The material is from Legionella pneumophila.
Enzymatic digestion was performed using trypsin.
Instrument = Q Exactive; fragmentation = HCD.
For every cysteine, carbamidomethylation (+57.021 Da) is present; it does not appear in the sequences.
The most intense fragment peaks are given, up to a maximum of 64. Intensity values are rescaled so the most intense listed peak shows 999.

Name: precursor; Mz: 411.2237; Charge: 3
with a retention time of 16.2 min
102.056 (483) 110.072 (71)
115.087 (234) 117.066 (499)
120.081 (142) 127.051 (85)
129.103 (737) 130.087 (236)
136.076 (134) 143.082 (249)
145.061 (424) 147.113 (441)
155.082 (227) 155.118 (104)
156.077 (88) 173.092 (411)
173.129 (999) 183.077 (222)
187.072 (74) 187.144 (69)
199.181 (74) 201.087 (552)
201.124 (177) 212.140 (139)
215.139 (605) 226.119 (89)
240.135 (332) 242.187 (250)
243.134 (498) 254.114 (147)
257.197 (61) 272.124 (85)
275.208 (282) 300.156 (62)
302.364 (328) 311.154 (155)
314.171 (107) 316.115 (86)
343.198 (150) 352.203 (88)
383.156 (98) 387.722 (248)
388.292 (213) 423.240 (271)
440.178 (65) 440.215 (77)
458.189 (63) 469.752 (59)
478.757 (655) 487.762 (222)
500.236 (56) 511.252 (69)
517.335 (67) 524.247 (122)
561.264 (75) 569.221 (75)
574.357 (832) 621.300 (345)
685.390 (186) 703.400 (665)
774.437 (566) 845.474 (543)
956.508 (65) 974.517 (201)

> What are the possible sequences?
GSIEAAEGELKK
Estimated probability: 0.99

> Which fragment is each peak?
internal-SI-CO	173.13
y5	574.36
y1-H2O	129.10
y6	703.40
y9-H2O²⁺	478.76
internal-IE-CO	215.14
y7	774.44
internal-EA	201.09
y8	845.47
a2	117.07
internal-IE	243.13
imm. E	102.06
y1	147.11
b2	145.06
internal-EA-CO	173.09
b3-H2O	240.14
y2	275.21
y8²⁺	423.24
internal-LK	242.19
internal-AA	143.08
y7²⁺	387.72
y1-NH3	130.09
internal-AA-CO	115.09
internal-EA-H2O	183.08
y9²⁺	487.76
y3	388.29
y9	974.52
y6-H2O	685.39
internal-SI	201.12
y6-H2O²⁺	343.20
internal-EAA-H2O	254.11
internal-IEA	314.17
y6²⁺	352.20
internal-EGE	316.12
internal-EAA	272.12
b2-H2O	127.05
b5-H2O	440.22
internal-EG	187.07
b6-H2O	511.25
y4	517.34
y9-H2O	956.51
internal-GEL	300.16
y2-H2O	257.20

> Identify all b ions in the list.
b2.